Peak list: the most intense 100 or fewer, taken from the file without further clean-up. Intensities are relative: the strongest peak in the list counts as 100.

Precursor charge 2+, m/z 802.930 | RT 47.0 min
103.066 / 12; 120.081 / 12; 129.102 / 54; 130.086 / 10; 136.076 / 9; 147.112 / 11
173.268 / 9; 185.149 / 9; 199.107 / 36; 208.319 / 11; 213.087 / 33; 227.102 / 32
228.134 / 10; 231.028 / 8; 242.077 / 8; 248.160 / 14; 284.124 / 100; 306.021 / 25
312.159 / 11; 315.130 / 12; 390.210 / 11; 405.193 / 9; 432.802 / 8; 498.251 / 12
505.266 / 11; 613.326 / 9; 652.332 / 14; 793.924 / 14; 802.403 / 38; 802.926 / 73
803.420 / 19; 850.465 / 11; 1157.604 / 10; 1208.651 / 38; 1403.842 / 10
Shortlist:
1. (+26)-EAGITEKVVFEQTK	0.90
Backbone bonds with an ion: 9 of 13; Measured neutral mass: 1603.845 Da; Stretches of unproven order: E1-A2, E6-K7, E11-Q12
What each peak is: 120.081 -> immonium F, 129.102 -> y1-H2O, 130.086 -> y1-NH3, 147.112 -> y1, 199.107 -> a2, 227.102 -> b2, 248.160 -> y2, 284.124 -> b3, 498.251 -> b5, 505.266 -> y4, 652.332 -> y5, 793.924 -> precursor-H2O 2+, 802.926 -> precursor 2+, 850.465 -> y7, 1208.651 -> y10

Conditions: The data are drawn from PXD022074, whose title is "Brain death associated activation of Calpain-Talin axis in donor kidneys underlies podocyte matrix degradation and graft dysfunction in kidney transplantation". The analysed material came from Homo sapiens. The digestion used trypsin. Note that the instrument was Q Exactive HF.